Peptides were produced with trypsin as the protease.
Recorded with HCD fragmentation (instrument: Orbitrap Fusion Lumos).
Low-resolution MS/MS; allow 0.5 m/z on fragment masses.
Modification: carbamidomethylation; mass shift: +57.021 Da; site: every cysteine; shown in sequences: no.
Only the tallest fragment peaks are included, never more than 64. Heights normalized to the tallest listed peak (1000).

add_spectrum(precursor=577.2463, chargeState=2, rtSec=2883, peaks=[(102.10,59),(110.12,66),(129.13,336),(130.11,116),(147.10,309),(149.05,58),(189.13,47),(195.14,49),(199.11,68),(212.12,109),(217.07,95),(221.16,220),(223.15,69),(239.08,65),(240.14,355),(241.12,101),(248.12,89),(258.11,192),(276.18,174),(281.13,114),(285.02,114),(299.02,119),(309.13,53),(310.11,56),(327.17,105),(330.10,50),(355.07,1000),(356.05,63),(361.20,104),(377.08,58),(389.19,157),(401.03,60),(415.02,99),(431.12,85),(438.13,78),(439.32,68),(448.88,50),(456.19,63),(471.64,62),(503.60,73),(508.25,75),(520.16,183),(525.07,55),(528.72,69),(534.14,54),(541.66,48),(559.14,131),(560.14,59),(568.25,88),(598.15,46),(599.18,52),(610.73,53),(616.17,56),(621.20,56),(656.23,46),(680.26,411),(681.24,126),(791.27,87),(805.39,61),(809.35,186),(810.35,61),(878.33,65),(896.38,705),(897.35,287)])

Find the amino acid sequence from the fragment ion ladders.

Precursor m/z = 577.2463, charge = 2+, neutral mass = 1152.478 Da.

y series, C-terminal end first, starting from the mass of water plus a proton (19.018):
y1 147.10: +128.08 = K/Q
y2 276.18: +129.08 = E
y3 389.19: +113.01 = L/I
y4 520.16: +130.97 = M
y5 680.26: +160.10 = C(+57.02)
y6 809.35: +129.09 = E
y7 896.38: +87.03 = S
From the final y ion to the whole peptide (MH+): 257.11 = perhaps A + W, or C(+57.02) + P, or E + K/Q, or R + T (order unknown)

Reading, N- to C-terminus: (257.11 Da)SECMLE(K/Q) (unresolved stretches are given as masses). Leu and Ile weigh the same, so both are written L.

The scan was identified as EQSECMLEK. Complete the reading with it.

Gap 257.11 -> EQ (257.101)
Peptide mass: 1152.479 Da (calculated).

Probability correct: 0.99
Fragment annotation:
ion	m/z
a1	102.10
y1-18	129.13
y1	147.10
b2-18	240.14
b2	258.11
y2	276.18
b3-18	327.17
y3	389.19
y7^2	448.88
b4-18	456.19
y4	520.16
p-18^2	568.25
b5-18	616.17
y5	680.26
y5 isotope	681.24
y6-18	791.27
y6	809.35
y6 isotope	810.35
y7	896.38
y7 isotope	897.35